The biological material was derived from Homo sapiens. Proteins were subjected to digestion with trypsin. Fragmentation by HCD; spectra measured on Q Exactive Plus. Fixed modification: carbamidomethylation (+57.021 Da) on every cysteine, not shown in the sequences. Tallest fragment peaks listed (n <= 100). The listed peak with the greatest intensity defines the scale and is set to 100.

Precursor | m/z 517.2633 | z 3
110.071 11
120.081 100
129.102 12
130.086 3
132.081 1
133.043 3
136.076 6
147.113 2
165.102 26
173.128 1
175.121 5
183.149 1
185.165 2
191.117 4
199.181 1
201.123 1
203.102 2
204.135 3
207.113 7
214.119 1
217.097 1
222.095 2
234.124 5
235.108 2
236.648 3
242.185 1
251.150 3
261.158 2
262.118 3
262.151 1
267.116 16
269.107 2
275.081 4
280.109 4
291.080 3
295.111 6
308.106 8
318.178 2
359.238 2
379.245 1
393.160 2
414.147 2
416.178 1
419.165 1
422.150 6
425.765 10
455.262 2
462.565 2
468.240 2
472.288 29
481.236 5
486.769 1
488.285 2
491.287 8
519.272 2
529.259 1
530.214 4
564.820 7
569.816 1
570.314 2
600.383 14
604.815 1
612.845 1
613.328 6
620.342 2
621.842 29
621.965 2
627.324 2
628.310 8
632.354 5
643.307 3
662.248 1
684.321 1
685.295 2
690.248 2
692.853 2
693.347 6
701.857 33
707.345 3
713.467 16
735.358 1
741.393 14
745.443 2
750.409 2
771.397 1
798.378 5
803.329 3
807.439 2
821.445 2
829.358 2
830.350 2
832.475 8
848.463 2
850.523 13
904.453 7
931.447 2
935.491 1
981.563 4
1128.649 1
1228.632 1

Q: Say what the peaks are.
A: 110.071 -> H immonium | 120.081 -> F immonium | 133.043 -> C(cam) immonium | 173.128 -> IS-CO internal | 175.121 -> y1 | 201.123 -> IS internal | 234.124 -> NF-CO internal | 236.648 -> y4 2+ | 242.185 -> LK internal | 251.150 -> HL internal | 262.118 -> NF internal | 262.151 -> y2 | 269.107 -> MH internal | 275.081 -> CN internal | 280.109 -> a2 | 308.106 -> b2 | 379.245 -> HLK internal | 393.160 -> NFM internal | 416.178 -> FMH internal | 419.165 -> b6 2+ | 422.150 -> b3 | 425.765 -> y7 2+ | 455.262 -> y4-NH3 | 468.240 -> y11 3+ | 472.288 -> y4 | 491.287 -> y8 2+ | 529.259 -> FMHL internal | 530.214 -> NFMH internal | 564.820 -> y9 2+ | 600.383 -> y5 | 613.328 -> y10-NH3 2+ | 621.842 -> y10 2+ | 692.853 -> y11-H2O 2+ | 693.347 -> y11-NH3 2+ | 701.857 -> y11 2+ | 713.467 -> y6 | 850.523 -> y7 | 981.563 -> y8

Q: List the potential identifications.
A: FCNFMHLKPISR
Estimated confidence: 0.99